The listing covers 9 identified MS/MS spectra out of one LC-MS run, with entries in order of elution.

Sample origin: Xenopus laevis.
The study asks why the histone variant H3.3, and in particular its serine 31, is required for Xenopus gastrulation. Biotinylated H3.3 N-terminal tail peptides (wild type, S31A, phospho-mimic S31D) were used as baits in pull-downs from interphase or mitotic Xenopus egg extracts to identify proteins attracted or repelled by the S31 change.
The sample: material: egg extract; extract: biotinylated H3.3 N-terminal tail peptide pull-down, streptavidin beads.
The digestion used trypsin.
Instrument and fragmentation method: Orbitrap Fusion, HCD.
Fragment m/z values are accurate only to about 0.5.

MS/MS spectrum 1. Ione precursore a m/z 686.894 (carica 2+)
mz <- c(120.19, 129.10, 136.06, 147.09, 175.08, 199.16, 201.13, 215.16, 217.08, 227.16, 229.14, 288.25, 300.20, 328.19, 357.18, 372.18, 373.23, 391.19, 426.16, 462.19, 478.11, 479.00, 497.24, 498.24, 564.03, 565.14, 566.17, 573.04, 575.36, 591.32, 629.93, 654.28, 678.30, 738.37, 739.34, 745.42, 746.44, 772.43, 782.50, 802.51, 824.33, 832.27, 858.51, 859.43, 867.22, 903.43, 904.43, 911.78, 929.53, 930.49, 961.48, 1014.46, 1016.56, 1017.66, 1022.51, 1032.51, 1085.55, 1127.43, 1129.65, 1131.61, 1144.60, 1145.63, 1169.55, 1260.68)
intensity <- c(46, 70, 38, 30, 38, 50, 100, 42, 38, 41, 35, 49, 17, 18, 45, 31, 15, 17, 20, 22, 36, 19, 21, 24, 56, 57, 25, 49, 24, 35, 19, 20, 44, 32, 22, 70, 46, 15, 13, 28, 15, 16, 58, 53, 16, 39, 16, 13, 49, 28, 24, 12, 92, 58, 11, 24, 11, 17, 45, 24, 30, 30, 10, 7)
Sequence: DLQSAISKLEIR
Certainty: 99%
Other possibilities: none found
Cleavages seen: 7 of 11
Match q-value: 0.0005
Stretches of unproven order: D1-L2, S7-E10
Assigned peaks: y(1) at 175.08; y(2) at 288.25; y(6) at 745.42; y(7) at 858.51; y(8) at 929.53; y(9) at 1016.56; y(10) at 1144.60; y(10)²⁺ at 573.04; b(2) at 229.14; b(3) at 357.18; b(10) at 1085.55; b(4)-H2O at 426.16; b(5)-H2O at 497.24; b(5)-NH3 at 498.24; a(2) at 201.13; y(8) isotope at 930.49; y(9) isotope at 1017.66

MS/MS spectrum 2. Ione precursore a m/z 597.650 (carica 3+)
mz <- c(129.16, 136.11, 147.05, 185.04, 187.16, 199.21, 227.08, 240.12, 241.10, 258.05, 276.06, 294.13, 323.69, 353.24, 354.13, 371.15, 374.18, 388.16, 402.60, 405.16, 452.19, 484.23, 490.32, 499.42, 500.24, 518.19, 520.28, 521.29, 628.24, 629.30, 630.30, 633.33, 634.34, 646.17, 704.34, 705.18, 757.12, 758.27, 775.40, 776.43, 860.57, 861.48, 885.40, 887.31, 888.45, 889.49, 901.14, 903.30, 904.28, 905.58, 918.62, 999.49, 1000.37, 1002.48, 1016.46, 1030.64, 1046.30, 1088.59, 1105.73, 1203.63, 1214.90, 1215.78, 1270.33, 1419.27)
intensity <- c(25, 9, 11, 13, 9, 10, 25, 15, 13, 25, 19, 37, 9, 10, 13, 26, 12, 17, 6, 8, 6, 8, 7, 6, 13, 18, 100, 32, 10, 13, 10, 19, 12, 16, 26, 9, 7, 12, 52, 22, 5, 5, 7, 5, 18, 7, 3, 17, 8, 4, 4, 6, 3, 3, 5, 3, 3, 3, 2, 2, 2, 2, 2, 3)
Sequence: QEIFQEQLAAIPEFK
Certainty: 99%
Other possibilities: none found
Cleavages seen: 11 of 14
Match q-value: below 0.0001
Stretches of unproven order: Q1-E2, E6-Q7, P12-E13
Assigned peaks: y(1) at 147.05; y(2) at 294.13; y(4) at 520.28; y(5) at 633.33; y(6) at 704.34; y(7) at 775.40; y(7)²⁺ at 388.16; y(8) at 888.45; b(2) at 258.05; b(3) at 371.15; b(4) at 518.19; b(5) at 646.17; b(5)²⁺ at 323.69; b(7) at 903.30; b(7)²⁺ at 452.19; y(2)-H2O at 276.06; y(3)-H2O at 405.16; b(2)-H2O at 240.12; b(3)-NH3 at 354.13; b(5)-H2O at 628.24; b(7)-H2O at 885.40; b(5)-NH3 or y(11)-NH3²⁺ at 629.30; y(4) isotope at 521.29; y(6) isotope at 705.18; y(7) isotope at 776.43; y(8) isotope at 889.49; b(7) isotope at 904.28

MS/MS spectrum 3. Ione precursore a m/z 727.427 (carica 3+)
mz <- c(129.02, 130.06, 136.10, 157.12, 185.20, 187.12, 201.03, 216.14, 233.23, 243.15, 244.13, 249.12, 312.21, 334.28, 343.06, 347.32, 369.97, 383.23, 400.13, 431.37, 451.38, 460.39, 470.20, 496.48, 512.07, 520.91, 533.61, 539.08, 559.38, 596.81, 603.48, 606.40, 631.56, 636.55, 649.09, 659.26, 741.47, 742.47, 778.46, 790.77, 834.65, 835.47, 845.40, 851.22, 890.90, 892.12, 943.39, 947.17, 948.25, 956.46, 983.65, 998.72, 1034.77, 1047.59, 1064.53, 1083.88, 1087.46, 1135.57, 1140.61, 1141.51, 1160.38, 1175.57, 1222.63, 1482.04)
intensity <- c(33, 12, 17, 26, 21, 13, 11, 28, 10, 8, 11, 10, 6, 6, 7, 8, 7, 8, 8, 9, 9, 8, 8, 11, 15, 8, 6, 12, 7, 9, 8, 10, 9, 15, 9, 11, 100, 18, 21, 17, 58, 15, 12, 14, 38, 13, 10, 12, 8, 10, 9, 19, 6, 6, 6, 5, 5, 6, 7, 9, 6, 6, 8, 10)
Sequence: ALSQLSVPLGQLREEVLSLK
Certainty: 90%
Other possibilities: none found
Cleavages seen: 8 of 19
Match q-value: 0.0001
Stretches of unproven order: A1-L2, S3-Q4, S6-V7, P8-L9, G10-E15, S18-K20
Assigned peaks: y(3) at 347.32; y(4) at 460.39; y(5) at 559.38; y(11)²⁺ at 636.55; y(13) at 1482.04; y(13)²⁺ at 741.47; y(15)²⁺ at 834.65; y(16)²⁺ at 890.90; y(18)²⁺ at 998.72; b(2) at 185.20; b(4) at 400.13; y(1)-H2O at 129.02; y(2)-NH3 at 243.15; y(8)-NH3 at 956.46; b(4)-NH3 at 383.23; b(8)-H2O at 778.46; b(11)-H2O²⁺ at 539.08; a(2) at 157.12; a(3) at 244.13

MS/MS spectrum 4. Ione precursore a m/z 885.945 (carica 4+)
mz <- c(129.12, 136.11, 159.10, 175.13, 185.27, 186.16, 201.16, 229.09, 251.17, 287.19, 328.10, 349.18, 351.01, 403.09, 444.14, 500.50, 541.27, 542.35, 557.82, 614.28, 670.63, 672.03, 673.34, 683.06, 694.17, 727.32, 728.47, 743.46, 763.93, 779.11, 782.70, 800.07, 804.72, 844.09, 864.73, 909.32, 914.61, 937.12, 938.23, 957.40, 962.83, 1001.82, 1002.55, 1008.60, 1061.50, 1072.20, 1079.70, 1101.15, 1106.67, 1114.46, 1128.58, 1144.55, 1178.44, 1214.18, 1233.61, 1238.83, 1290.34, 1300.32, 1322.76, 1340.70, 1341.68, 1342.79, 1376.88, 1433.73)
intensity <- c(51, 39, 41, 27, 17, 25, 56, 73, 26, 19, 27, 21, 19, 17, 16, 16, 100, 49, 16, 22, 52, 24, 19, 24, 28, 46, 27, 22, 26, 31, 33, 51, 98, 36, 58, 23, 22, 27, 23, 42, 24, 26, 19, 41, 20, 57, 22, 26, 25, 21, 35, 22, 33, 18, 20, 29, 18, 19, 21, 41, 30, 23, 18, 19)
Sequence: DLVPNHLSYFLYNHVAMWPEDSGKWPVAVR
Certainty: 99%
Other possibilities: none found
Cleavages seen: 15 of 29
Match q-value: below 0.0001
Stretches of unproven order: D1-L2, P4-N5, H6-L7, S8-F10, L11-H14, A16-M17, P19-E20, S22-K24, V27-V29
Assigned peaks: y(1) at 175.13; y(4) at 444.14; y(5) at 541.27; y(6) at 727.32; y(9)²⁺ at 500.50; y(10) at 1114.46; y(10)²⁺ at 557.82; y(12) at 1340.70; y(13)²⁺ at 763.93; y(15)²⁺ at 864.73; y(16)²⁺ at 914.61; y(20)²⁺ at 1178.44; y(23)²⁺ at 1376.88; y(25)³⁺ at 1001.82; y(27)³⁺ at 1072.20; b(2) at 229.09; b(3) at 328.10; b(18)²⁺ at 1101.15; b(20)²⁺ at 1214.18; a(2) at 201.16; Imm-Y at 136.11; Imm-W at 159.10; y(6) isotope at 728.47; y(12) isotope at 1341.68

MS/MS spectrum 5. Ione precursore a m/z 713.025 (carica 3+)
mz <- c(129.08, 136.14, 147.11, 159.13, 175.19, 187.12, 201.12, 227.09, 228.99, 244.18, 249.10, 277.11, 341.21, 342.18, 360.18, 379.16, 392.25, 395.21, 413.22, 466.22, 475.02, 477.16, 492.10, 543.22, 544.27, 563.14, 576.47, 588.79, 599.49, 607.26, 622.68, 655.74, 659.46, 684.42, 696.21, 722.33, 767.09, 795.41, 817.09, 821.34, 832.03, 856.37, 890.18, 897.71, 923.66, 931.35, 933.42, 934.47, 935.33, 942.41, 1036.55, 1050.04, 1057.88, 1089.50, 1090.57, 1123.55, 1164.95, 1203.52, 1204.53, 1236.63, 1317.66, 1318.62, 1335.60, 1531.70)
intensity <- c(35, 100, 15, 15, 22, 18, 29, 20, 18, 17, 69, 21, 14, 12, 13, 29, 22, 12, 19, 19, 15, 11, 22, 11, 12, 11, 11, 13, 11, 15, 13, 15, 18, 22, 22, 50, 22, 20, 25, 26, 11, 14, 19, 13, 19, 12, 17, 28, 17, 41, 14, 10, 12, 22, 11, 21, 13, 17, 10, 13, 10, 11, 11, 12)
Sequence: YLDLTTLNNFFVDDYKR
Certainty: 99%
Other possibilities: none found
Cleavages seen: 12 of 16
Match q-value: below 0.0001
Stretches of unproven order: Y1-L2, T6-L7, Y15-K16
Assigned peaks: y(1) at 175.19; y(3) at 466.22; y(5) at 696.21; y(6) at 795.41; y(7) at 942.41; y(8) at 1089.50; y(9) at 1203.52; y(10) at 1317.66; y(10)²⁺ at 659.46; y(12) at 1531.70; y(13)²⁺ at 817.09; y(15)²⁺ at 931.35; b(2) at 277.11; b(3) at 392.25; b(8) at 934.47; a(2) at 249.10; Imm-Y at 136.14; b(8) isotope at 935.33; y(8) isotope at 1090.57; y(9) isotope at 1204.53; y(10) isotope at 1318.62

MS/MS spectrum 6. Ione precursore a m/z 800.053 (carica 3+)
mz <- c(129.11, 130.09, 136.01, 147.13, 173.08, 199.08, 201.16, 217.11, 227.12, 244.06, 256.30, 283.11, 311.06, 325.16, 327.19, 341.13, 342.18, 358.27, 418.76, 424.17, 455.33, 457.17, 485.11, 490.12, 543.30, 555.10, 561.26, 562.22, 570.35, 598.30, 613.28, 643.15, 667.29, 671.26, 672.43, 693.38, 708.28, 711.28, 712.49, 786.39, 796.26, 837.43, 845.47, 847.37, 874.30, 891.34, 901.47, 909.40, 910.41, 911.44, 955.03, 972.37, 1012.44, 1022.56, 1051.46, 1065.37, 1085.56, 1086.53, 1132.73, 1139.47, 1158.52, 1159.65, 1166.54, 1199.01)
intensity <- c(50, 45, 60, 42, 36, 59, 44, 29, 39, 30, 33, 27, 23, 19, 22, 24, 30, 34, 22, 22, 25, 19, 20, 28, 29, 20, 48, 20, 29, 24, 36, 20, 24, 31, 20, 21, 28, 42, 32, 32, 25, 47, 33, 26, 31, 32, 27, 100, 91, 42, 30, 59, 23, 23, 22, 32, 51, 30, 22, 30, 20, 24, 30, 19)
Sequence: SAESPKDAADLFTDLENAFQTK
Certainty: 90%
Other possibilities: none found
Cleavages seen: 10 of 21
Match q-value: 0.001
Stretches of unproven order: S1-P5, K6-D7, A9-D10, D14-L15, N17-T21
Assigned peaks: y(1) at 147.13; y(6) at 708.28; y(7) at 837.43; y(10) at 1166.54; y(17)³⁺ at 643.15; b(7)²⁺ at 358.27; b(8) at 786.39; b(10) at 972.37; b(11) at 1085.56; b(11)²⁺ at 543.30; b(13)²⁺ at 667.29; y(1)-H2O at 129.11; y(18)²⁺ or b(19)²⁺ at 1012.44; b(11) isotope at 1086.53

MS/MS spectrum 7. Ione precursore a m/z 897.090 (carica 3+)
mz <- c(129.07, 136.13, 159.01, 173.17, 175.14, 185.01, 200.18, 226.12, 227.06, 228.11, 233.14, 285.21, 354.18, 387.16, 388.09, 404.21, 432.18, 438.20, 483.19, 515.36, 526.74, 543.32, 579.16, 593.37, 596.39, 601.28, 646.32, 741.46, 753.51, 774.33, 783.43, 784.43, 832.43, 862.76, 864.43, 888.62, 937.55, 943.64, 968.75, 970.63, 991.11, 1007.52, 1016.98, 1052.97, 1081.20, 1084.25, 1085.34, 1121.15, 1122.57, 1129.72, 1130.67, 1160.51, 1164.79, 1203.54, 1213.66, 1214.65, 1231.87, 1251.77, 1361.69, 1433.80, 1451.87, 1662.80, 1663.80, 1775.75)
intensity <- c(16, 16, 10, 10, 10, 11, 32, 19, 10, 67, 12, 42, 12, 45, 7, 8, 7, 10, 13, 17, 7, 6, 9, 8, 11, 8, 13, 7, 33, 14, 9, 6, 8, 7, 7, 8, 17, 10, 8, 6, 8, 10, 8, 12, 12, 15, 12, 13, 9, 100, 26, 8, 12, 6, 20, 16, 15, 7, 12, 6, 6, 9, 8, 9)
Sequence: NLGFPGAQELGNMFEFYQMKPDR
Certainty: 99%
Other possibilities: none found
Cleavages seen: 15 of 22
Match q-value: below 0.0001
Stretches of unproven order: N1-L2, Q8-E9, G11-F14, E15-F16, P21-D22
Assigned peaks: y(1) at 175.14; y(3) at 387.16; y(4) at 515.36; y(5) at 646.32; y(6) at 774.33; y(7) at 937.55; y(9) at 1213.66; y(13) at 1662.80; y(14) at 1775.75; y(14)²⁺ at 888.62; y(16)²⁺ at 1016.98; y(17)²⁺ at 1052.97; y(18)²⁺ at 1081.20; y(19)²⁺ at 1129.72; y(19)³⁺ at 753.51; y(20)²⁺ at 1203.54; y(21)²⁺ at 1231.87; b(2) at 228.11; b(3) at 285.21; b(4) at 432.18; a(2) at 200.18; a(4) at 404.21; y(8) or b(11) at 1084.25; Imm-Y at 136.13; y(3) isotope at 388.09; y(9) isotope at 1214.65; y(13) isotope at 1663.80

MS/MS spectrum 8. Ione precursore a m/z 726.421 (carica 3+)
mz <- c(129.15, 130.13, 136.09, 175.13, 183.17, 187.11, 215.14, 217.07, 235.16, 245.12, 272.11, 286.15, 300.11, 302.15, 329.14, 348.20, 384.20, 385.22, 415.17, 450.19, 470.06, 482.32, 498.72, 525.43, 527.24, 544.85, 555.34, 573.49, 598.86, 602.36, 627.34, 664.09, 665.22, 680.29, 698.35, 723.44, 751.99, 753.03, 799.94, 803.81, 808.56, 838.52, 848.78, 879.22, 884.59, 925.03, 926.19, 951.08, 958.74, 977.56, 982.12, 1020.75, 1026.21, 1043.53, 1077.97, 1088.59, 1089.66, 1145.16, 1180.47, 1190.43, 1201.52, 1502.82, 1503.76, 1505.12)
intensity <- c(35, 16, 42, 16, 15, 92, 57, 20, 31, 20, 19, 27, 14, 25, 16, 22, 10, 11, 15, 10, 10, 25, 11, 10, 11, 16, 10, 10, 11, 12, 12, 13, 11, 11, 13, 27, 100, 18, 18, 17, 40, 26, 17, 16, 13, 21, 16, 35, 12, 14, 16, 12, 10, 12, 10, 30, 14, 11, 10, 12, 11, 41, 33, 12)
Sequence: TLAYLLPGFIHLDLQPIPR
Certainty: 99%
Other possibilities: none found
Cleavages seen: 11 of 18
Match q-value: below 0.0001
Stretches of unproven order: T1-L2, Y4-L5, P7-I10, H11-L12, L14-Q15
Assigned peaks: y(1) at 175.13; y(2) at 272.11; y(3) at 385.22; y(4) at 482.32; y(6) at 723.44; y(7) at 838.52; y(9) at 1088.59; y(9)²⁺ at 544.85; y(13) at 1502.82; y(13)²⁺ at 751.99; y(14)²⁺ at 808.56; y(17)²⁺ at 982.12; b(2) at 215.14; b(3) at 286.15; b(15)²⁺ at 848.78; a(2) at 187.11; Imm-Y at 136.09; y(13) isotope at 1503.76

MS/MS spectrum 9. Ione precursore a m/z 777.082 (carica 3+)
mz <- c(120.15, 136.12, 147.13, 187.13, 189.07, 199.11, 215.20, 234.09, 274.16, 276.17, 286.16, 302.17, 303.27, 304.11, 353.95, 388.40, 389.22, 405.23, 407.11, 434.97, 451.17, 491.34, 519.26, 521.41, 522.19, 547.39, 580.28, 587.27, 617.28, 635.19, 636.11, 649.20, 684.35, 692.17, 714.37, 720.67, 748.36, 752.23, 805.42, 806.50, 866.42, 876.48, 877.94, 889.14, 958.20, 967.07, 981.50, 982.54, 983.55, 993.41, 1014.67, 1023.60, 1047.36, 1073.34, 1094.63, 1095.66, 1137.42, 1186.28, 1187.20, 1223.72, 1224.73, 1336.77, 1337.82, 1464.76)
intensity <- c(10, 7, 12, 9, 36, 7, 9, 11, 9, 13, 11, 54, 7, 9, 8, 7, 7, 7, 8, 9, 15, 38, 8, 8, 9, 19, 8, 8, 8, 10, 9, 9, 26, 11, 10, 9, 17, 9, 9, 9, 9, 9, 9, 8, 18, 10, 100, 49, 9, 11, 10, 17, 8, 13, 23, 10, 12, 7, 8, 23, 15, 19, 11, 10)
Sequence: MGILGDMFQLEIPTVHSIISK
Certainty: 99%
Other possibilities: none found
Cleavages seen: 13 of 20
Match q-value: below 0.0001
Stretches of unproven order: M1-G2, G5-D6, M7-F8, P13-V15, S17-I19
Assigned peaks: y(1) at 147.13; y(2) at 234.09; y(5) at 547.39; y(6) at 684.35; y(9) at 981.50; y(9)²⁺ at 491.34; y(10) at 1094.63; y(11) at 1223.72; y(12) at 1336.77; y(13) at 1464.76; y(17)²⁺ at 958.20; y(18)²⁺ at 1014.67; b(2) at 189.07; b(3) at 302.17; b(6) at 587.27; b(9) at 993.41; y(8)-H2O at 866.42; a(3) or y(5)²⁺ at 274.16; b(13)-H2O²⁺ or y(19)³⁺ at 714.37; Imm-F at 120.15; y(9) isotope at 982.54; y(10) isotope at 1095.66; y(11) isotope at 1224.73; y(12) isotope at 1337.82